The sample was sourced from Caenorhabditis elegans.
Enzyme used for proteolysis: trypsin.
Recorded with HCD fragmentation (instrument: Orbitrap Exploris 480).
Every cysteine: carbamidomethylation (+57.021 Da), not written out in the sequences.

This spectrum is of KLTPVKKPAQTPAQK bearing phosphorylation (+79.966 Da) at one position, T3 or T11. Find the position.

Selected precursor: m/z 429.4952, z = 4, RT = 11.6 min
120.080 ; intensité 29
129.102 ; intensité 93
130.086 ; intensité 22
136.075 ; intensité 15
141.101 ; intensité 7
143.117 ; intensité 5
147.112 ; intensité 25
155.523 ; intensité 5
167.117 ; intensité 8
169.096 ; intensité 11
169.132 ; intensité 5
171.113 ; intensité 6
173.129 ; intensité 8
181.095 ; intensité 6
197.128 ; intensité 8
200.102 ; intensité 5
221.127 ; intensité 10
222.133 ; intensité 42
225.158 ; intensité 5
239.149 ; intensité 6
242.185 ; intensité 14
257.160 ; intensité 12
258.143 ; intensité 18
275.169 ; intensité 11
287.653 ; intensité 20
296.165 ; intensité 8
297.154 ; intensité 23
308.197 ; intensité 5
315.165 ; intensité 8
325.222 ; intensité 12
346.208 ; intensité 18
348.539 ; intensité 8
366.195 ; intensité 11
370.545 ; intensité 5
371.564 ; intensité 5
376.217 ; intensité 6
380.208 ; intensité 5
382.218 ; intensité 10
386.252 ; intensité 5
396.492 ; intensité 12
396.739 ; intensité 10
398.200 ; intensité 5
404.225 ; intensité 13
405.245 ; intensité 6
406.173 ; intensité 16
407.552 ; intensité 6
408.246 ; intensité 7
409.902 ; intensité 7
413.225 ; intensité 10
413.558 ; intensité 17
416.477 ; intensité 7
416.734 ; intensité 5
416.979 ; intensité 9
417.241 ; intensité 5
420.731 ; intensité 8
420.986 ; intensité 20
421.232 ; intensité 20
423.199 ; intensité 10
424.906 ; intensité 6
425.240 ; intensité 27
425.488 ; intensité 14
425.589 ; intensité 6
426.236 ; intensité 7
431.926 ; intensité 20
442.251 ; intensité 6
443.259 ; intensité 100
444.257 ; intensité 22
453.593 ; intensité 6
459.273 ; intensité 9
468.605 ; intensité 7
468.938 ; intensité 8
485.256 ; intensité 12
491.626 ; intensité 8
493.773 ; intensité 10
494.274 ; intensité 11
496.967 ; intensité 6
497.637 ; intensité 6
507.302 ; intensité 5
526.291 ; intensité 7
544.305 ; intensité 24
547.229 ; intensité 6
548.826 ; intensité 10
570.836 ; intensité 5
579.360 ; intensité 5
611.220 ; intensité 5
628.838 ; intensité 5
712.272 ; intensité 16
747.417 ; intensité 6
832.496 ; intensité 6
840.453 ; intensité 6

The modification is located at T3, i.e. KLT(ph)PVKKPAQTPAQK. Checked against b3 at 423.199, y5 at 544.305 and y10^2 at 548.826: T3 fits, no fit for T11.

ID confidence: 99%
Ion assignments: 129.102 (y1-18) | 130.086 (y1-17) | 147.112 (y1) | 222.133 (y4^2) | 225.158 (b2-17) | 242.185 (b2) | 257.160 (y2-18) | 258.143 (y2-17) | 275.169 (y2) | 297.154 (int(PAQ)) | 325.222 (b3-98) | 346.208 (y3) | 348.539 (b9^3) | 398.200 (int(PAQT)) | 406.173 (b3-17) | 420.731 (y8^2) | 423.199 (b3) | 424.906 (b11^3) | 425.240 (precursor-17^4) | 425.488 (precursor-17^4 13C) | 426.236 (y4-17) | 443.259 (y4) | 526.291 (y5-18) | 544.305 (y5) | 548.826 (y10^2) | 747.417 (b6) | 840.453 (y8)